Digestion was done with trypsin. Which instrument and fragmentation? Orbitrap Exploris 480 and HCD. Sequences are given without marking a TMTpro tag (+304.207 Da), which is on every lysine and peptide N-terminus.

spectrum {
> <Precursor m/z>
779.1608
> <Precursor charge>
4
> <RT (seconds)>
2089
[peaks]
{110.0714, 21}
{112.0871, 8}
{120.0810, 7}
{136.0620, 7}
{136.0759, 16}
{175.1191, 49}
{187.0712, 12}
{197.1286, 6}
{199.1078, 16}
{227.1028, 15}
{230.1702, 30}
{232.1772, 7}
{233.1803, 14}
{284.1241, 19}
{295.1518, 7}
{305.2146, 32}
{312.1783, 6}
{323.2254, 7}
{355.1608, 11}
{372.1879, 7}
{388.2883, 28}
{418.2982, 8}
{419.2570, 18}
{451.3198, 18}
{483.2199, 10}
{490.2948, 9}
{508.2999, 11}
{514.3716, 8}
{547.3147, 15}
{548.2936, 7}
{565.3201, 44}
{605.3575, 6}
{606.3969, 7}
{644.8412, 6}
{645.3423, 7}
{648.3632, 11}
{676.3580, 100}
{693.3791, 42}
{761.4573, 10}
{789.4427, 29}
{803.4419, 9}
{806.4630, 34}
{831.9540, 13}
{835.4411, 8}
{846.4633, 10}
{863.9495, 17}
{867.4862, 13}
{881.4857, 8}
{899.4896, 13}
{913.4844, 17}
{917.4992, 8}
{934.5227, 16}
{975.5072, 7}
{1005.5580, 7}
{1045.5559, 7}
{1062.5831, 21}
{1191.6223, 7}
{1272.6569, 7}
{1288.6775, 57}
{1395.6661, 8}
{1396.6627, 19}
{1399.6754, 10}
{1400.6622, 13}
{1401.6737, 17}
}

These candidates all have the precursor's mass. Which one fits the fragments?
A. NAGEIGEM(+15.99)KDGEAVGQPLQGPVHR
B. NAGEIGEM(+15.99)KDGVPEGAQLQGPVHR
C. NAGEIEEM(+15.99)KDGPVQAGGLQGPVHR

The answer is B. b and y ions matched: 15 for A, 22 for B and 11 for C.

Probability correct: 0.99
Fragment ions: 110.0714 imm. H | 112.0871 imm. R-NH3 | 175.1191 y1 | 187.0712 int GE | 197.1286 int VP | 199.1078 int PE-CO | 227.1028 int PE | 284.1241 int PEG | 295.1518 y2-NH3 | 305.2146 whole tag | 312.1783 y2 | 355.1608 int PEGA | 419.2570 b1 | 483.2199 int PEGAQ | 490.2948 b2 | 508.2999 y4 | 547.3147 b3 | 548.2936 y5-NH3 | 565.3201 y5 | 605.3575 int KDG | 644.8412 y12++ | 645.3423 y12++ isotope | 648.3632 a4 | 676.3580 b4 | 693.3791 y6 | 789.4427 b5 | 806.4630 y7 | 835.4411 b10++ | 846.4633 b6 | 863.9495 b11++ | 913.4844 b12++ | 917.4992 y8-NH3 | 934.5227 y8 | 975.5072 b7 | 1005.5580 y9 | 1045.5559 y10-NH3 | 1062.5831 y10 | 1191.6223 y11 | 1288.6775 y12